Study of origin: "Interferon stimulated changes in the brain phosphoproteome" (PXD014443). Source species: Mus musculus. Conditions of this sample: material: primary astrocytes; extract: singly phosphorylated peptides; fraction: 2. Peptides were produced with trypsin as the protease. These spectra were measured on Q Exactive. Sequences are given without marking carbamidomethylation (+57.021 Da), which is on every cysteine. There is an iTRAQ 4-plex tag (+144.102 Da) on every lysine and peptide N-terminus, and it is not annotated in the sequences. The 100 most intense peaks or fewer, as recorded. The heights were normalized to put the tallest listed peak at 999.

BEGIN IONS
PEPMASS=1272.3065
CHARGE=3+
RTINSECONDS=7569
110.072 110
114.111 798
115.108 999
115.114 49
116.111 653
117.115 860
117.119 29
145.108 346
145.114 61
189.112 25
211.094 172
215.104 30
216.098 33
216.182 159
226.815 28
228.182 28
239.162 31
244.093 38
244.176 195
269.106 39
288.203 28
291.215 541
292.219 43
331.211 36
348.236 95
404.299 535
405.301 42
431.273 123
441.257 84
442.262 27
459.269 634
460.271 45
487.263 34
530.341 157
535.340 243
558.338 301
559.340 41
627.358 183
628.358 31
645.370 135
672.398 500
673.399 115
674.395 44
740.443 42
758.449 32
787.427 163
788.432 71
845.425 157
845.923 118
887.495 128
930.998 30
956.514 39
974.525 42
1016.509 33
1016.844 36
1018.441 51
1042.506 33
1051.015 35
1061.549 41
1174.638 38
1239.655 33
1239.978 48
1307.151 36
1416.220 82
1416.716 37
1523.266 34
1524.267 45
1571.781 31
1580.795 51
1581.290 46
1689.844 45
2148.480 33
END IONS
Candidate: VSQVSLESLEKENVQS[Phospho]PRYLEEDDHMIK
Chance of being right: 95%
PTMs: phosphorylation on S16
Bond coverage: 14 of 27
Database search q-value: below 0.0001
Source protein: Nestin (Nes, Q6P5H2)
Protein positions: 879-906
Protein's organism: Mus musculus
Fragment matches: y(1) (291.215), y(2) (404.299), y(3) (535.340), y(4) (672.398), y(5) (787.427), y(12) (1689.844), y(12)^2+ (845.425), b(1) (244.176), b(2) (331.211), b(3) (459.269), b(4) (558.338), b(5) (645.370), b(6) (758.449), b(7) (887.495), b(8) (974.525), b(3)-H2O (441.257), b(5)-H2O (627.358), b(6)-H2O (740.443), b(8)-H2O (956.514), b(24)-H3PO4^2+ (1523.266), a(1) (216.182), a(3) (431.273), a(4) (530.341), prec-H3PO4^3+ (1239.655), SQ internal (216.098), EN internal (244.093), HM internal (269.106), immonium H (110.072), tag ion (145.108), reporter ion (114.111), reporter ion (115.108), reporter ion (115.114), reporter ion (116.111), reporter ion (117.115), reporter ion (117.119), y(1) isotope (292.219), y(2) isotope (405.301), b(3)-H2O isotope (442.262), b(3) isotope (460.271), b(4) isotope (559.340), b(5)-H2O isotope (628.358), y(4) isotope (673.399), y(5) isotope (788.432), y(12)^2+ isotope (845.923)